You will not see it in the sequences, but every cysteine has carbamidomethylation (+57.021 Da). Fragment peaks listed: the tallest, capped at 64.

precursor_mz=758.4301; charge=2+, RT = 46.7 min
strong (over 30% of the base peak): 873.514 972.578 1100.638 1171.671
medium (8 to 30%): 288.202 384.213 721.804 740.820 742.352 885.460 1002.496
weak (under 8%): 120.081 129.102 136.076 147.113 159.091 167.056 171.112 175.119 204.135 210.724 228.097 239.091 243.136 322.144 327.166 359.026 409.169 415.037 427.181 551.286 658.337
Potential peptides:
1. ASSVAQVLNTLKER	very likely
Molecular formula: C64H114N20O22 | Calculated monoisotopic mass: 1514.8417 Da | Mass error: +2.6 ppm | Matched intensity: 67% | Bond coverage: 5 of 13 | Organism: Chlamydomonas reinhardtii | Residues whose order the peaks leave open: A1-V4, L8-E13
Assignments: 171.112 (int(VA)); 175.119 (y1+); 228.097 (b3-H2O+); 327.166 (b4-H2O+); 873.514 (y7+); 972.578 (y8+); 1100.638 (y9+); 1171.671 (y10+)

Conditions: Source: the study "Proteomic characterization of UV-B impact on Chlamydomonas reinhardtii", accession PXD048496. The sample was obtained from Chlamydomonas reinhardtii. Enzymatic digestion was performed using trypsin. Source instrument: Q Exactive HF.